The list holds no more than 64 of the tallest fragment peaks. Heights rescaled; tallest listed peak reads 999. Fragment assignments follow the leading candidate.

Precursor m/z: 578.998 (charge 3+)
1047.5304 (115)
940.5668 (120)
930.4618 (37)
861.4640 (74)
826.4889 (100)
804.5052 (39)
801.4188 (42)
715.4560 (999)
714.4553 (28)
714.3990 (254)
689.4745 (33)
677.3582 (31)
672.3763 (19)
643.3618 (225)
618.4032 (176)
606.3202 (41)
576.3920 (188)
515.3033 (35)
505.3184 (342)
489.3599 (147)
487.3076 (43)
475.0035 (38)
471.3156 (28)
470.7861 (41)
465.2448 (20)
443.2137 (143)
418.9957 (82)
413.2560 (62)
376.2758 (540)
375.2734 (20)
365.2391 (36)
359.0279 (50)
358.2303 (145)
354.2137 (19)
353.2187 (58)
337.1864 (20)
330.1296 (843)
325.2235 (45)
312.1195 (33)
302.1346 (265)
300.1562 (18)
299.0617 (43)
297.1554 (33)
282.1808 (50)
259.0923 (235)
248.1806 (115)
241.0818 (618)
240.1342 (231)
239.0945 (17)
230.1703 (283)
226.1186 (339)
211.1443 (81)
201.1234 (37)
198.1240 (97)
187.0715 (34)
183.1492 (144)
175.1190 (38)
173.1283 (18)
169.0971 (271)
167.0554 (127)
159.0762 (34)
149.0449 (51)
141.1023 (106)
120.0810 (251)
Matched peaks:
m/z 141.1023: internal PA-CO
m/z 159.0762: internal DA-CO
m/z 169.0971: internal PA
m/z 183.1492: internal LP-CO
m/z 187.0715: internal DA
m/z 198.1240: internal PQ-CO
m/z 211.1443: internal LP
m/z 226.1186: internal PQ
m/z 230.1703: whole tag
m/z 240.1342: internal PAA
m/z 241.0818: b2-H2O
m/z 259.0923: b2
m/z 282.1808: internal LPA
m/z 297.1554: internal APQ
m/z 300.1562: internal DAL
m/z 302.1346: a3
m/z 312.1195: b3-H2O
m/z 330.1296: b3
m/z 337.1864: internal PAAP
m/z 353.2187: internal LPAA
m/z 358.2303: y4 2+
m/z 376.2758: y1
m/z 413.2560: y5-H2O 2+
m/z 443.2137: b4
m/z 465.2448: internal PAAPQ
m/z 470.7861: y6 2+
m/z 487.3076: y2-H2O
m/z 505.3184: y2
m/z 618.4032: y3
m/z 715.4560: y4
m/z 826.4889: y5-NH3
m/z 940.5668: y6
Possible peptides:
- (ac)-TDALLPAAPQPLEK(tmt) [confident]
Modified residues: acetylation on the N-terminus and a TMT 6/10/11-plex tag on K14 | Elemental formula: C76[13C]4H132N17[15N]O24 | Calculated monoisotopic mass: 1733.9766 Da | Matched intensity: 74% | Cleavages seen: 8 of 13 | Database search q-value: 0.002 | Protein's organism: Homo sapiens | Precursor neutral mass: 1733.972 Da

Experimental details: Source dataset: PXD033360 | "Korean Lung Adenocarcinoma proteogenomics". The sample derives from Homo sapiens. Digested with trypsin. Note that the data were acquired on Q Exactive with HCD fragmentation.